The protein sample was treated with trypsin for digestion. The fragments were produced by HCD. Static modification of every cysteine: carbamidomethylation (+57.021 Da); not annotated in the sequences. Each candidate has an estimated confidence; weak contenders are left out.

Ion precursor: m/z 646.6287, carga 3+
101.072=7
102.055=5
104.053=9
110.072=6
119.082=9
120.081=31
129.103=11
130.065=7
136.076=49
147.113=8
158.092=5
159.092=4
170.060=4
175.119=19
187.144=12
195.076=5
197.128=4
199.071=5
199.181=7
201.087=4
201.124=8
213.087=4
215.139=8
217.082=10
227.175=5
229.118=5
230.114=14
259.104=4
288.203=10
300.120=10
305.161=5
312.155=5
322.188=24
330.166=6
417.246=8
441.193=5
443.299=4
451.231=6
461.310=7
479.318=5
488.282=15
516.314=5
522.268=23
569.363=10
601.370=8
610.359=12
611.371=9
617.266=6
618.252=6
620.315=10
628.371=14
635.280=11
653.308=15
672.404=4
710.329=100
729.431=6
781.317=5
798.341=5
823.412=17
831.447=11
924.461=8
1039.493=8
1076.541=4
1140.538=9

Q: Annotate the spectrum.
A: 175.119 y1 | 322.188 y2 | 451.231 y3 | 522.268 y4 | 653.308 y5 | 710.329 y6 | 823.412 y7 | 924.461 y8 | 1039.493 y9 | 1140.538 y10 | 230.114 b2 | 635.280 b6 | 798.341 b7 | 158.092 y1-NH3 | 305.161 y2-NH3 | 213.087 b2-NH3 | 300.120 b3-NH3 | 617.266 b6-H2O | 618.252 b6-NH3 | 781.317 b7-NH3 | 199.071 TD-H2O internal | 201.087 AE internal | 217.082 TD internal | 259.104 SGN internal | 101.072 immonium Q | 102.055 immonium E | 104.053 immonium M | 120.081 immonium F | 136.076 immonium Y

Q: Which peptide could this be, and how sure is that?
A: TQSGNFYTDTLGMAEFR (confidence 0.99)
Likely co-fragmented peptide: LTDLASQMAEM[+15.9949]QLAELR, charge 3, m/z 645.99; its peaks: 215.139 b2 | 288.203 y2 | 330.166 b3 | 417.246 y3 | 488.282 y4 | 601.370 y5 | 729.431 y6 | 1076.541 y9